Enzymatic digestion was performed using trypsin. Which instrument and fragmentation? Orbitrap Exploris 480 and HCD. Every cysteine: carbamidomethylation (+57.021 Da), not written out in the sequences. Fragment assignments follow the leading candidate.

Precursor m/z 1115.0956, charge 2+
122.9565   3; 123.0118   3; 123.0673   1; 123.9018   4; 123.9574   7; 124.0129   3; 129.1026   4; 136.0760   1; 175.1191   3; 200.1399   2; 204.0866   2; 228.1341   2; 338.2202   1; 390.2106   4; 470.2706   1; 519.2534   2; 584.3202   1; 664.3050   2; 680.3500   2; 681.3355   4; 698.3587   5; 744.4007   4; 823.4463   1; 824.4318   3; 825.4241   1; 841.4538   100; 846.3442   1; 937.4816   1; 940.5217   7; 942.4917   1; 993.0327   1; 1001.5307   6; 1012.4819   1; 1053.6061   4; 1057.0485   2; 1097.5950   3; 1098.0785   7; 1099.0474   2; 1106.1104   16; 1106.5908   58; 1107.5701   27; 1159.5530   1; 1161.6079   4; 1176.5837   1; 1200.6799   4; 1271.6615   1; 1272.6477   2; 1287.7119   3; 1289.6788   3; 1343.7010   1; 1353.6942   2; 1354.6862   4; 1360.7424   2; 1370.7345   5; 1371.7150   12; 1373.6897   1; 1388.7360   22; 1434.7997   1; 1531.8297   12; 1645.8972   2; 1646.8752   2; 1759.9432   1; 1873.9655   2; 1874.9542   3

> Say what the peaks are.
y1 (175.12); y3 (390.21); y4 (519.25); y6 (744.40); y7 (841.45); y8 (940.52); y9 (1053.61); y10 (1200.68); y11 (1287.71); y13 (1531.83); y14 (1645.90); y14^2+ (823.45); y16 (1873.97); y16^2+ (937.48); y17^2+ (1001.53); b2 (228.13); b4 (470.27); b5 (584.32); b6 (698.36); b8 (942.49); b10 (1176.58); b11 (1289.68); b12 (1388.74); y7-NH3 (824.43); y17-NH3^2+ (993.03); b3-H2O (338.22); b6-H2O (680.35); b6-NH3 (681.34); b9-NH3 (1012.48); b10-NH3 (1159.55); b11-H2O (1271.66); b11-NH3 (1272.65); b12-H2O (1370.73); b12-NH3 (1371.72); a2 (200.14); a12 (1360.74); precursor-NH3^2+ (1106.59); y16 isotope (1874.95)

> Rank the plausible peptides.
QVKNNNPFSFLVPPKESQR, 0.99

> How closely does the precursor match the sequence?
A theoretical m/z of 1115.0924 puts the error at +2.9 ppm.

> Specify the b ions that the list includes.
b2, b4, b5, b6, b8, b10, b11 and b12.

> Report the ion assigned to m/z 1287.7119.
m/z 1287.7119 is assigned as y11, that is, the last 11 residues (SFLVPPKESQR), charge 1+.

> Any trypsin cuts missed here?
Missed after K3 and K15; count 2.